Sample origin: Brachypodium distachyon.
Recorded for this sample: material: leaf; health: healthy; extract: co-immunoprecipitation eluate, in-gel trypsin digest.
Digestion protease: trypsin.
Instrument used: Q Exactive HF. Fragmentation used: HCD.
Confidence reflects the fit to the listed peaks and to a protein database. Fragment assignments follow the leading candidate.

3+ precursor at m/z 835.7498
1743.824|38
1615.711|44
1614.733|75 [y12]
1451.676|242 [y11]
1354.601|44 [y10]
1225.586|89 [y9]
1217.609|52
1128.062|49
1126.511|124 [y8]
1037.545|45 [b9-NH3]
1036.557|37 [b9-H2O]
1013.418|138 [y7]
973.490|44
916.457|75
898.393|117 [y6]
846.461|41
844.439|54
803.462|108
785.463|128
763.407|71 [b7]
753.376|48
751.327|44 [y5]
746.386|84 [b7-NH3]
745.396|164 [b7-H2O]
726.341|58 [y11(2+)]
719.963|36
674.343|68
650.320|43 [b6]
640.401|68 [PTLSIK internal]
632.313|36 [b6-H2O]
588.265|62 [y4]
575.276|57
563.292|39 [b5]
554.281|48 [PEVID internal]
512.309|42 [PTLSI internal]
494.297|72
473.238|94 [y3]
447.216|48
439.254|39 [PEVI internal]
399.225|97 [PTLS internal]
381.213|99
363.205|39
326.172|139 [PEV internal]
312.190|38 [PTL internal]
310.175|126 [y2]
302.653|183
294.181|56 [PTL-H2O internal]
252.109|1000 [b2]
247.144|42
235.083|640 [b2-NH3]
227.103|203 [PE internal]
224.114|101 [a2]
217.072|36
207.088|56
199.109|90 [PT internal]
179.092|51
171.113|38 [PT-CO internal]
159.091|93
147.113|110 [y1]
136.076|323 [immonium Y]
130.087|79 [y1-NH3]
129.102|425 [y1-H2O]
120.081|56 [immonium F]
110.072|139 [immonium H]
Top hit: NHPTLSIKYPEVIDFYDYYK, high
Formula: C120H169N25O34
Monoisotopic mass: 2504.2264 Da
Precursor mass error: +0.5 ppm
Intensity explained: 78%
Source protein: glutamate synthase (ferredoxin) (LOC100827937, I1GRK9)
Species: Brachypodium distachyon